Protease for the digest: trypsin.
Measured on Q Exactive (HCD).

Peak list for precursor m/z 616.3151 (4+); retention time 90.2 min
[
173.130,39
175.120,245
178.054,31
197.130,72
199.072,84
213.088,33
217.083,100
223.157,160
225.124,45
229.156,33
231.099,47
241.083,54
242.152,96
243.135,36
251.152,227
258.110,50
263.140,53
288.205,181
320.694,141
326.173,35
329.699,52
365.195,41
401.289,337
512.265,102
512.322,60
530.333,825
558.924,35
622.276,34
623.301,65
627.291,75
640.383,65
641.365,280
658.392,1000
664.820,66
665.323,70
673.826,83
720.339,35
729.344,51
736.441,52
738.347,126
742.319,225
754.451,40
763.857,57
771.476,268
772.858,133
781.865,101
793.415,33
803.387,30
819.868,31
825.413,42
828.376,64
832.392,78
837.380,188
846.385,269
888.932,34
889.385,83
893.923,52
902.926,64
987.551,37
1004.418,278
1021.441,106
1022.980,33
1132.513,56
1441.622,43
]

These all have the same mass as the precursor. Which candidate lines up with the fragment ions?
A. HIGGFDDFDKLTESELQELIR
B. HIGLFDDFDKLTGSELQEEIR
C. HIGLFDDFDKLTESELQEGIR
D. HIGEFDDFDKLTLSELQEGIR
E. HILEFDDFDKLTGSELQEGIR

The answer is A. Compare the matched b and y ions: 22 for A, 3 for B, 3 for C, 3 for D and 4 for E.

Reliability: 99%
What each peak is: {"658.392": "y5", "530.333": "y4", "401.289": "y3", "641.365": "y5-NH3", "1004.418": "b9", "846.385": "b15 2+", "771.476": "y6", "175.120": "y1", "251.152": "b2", "742.319": "b7", "837.380": "b15-H2O 2+", "288.205": "y2", "223.157": "a2", "320.694": "y5-H2O 2+", "772.858": "b14-H2O 2+", "738.347": "b13 2+", "512.265": "b5", "781.865": "b14 2+", "217.083": "int ES", "242.152": "int LQ", "199.072": "int ES-H2O", "889.385": "b8", "673.826": "b12 2+", "627.291": "b6", "665.323": "b12-H2O 2+ M+1", "664.820": "b12-H2O 2+", "623.301": "b11 2+", "640.383": "y5-H2O", "902.926": "b16 2+", "512.322": "y4-H2O", "1132.513": "b10", "893.923": "b16-H2O 2+", "329.699": "y5 2+", "729.344": "b13-H2O 2+", "258.110": "int QE", "231.099": "int TE", "225.124": "int EL-H2O", "365.195": "b4", "754.451": "y6-NH3", "987.551": "y8", "243.135": "int EL", "213.088": "int TE-H2O"}